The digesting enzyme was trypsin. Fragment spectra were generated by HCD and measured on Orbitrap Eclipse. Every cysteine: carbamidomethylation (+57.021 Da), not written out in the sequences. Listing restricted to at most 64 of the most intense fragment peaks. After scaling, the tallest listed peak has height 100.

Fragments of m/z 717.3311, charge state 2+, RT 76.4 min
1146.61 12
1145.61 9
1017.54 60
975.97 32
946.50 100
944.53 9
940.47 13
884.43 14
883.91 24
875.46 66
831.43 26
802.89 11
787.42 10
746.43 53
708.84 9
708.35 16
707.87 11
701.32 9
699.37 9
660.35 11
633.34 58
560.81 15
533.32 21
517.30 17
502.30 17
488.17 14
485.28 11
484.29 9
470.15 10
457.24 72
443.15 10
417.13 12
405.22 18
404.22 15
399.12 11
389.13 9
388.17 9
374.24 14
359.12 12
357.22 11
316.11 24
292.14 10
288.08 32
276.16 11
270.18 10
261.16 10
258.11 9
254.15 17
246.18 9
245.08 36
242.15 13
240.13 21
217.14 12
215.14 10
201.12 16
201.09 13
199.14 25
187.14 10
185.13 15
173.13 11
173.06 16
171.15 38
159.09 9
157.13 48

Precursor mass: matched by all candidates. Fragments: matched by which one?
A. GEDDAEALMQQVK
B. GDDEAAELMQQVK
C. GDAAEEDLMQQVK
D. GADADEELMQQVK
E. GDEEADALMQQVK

The answer is B, GDDEAAELMQQVK. Matched b and y ions by option: 9 for A, 12 for B, 6 for C, 6 for D and 6 for E.

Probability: 99%
Ions assigned: 173.06 is b(2)+ | 246.18 is y(2)+ | 288.08 is b(3)+ | 316.11 is internal-DEA | 357.22 is y(3)-NH3+ | 374.24 is y(3)+ | 388.17 is internal-MQQ | 389.13 is a(4)+ | 399.12 is b(4)-H2O+ | 417.13 is b(4)+ | 470.15 is b(5)-H2O+ | 484.29 is y(4)-H2O+ | 485.28 is y(4)-NH3+ | 488.17 is b(5)+ | 502.30 is y(4)+ | 633.34 is y(5)+ | 746.43 is y(6)+ | 875.46 is y(7)+ | 946.50 is y(8)+ | 1017.54 is y(9)+